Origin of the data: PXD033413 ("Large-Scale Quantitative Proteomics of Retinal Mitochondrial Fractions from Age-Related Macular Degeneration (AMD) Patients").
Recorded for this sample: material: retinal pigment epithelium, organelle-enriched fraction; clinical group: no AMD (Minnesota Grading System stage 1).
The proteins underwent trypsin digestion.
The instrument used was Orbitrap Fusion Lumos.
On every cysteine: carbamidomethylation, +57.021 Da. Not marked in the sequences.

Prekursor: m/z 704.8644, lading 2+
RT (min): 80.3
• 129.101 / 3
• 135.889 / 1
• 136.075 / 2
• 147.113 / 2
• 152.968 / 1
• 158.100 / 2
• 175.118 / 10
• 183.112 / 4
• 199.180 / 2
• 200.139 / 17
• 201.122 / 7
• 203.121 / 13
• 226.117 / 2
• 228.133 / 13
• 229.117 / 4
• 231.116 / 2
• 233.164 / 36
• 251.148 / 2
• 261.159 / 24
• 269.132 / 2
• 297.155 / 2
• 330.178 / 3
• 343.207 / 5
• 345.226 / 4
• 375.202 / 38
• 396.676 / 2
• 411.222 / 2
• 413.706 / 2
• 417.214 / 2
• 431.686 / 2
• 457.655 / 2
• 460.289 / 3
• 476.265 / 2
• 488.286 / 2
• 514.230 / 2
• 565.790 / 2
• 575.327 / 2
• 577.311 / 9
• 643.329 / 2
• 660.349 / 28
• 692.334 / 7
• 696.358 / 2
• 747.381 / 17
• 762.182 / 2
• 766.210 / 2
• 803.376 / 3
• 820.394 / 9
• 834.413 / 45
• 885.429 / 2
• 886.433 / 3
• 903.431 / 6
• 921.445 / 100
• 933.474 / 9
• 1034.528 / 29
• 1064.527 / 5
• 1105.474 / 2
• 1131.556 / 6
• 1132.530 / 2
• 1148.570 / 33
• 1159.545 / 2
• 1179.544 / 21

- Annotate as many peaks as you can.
  175.118 (y1), 345.226 (y3), 476.265 (y4), 660.349 (y6), 747.381 (y7), 834.413 (y8), 921.445 (y9), 1034.528 (y10), 1148.570 (y11), 261.159 (b2), 375.202 (b3), 488.286 (b4), 933.474 (b9), 643.329 (y6-17), 903.431 (y9-18), 565.790 (y11-18^2), 233.164 (a2), 460.289 (a4), 696.358 (prec-17^2), 183.112 (int. LS-18), 200.139 (int. LN-28), 201.122 (int. LS), 228.133 (int. LN)

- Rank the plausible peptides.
  FLNLSSSPSMAVR 0.99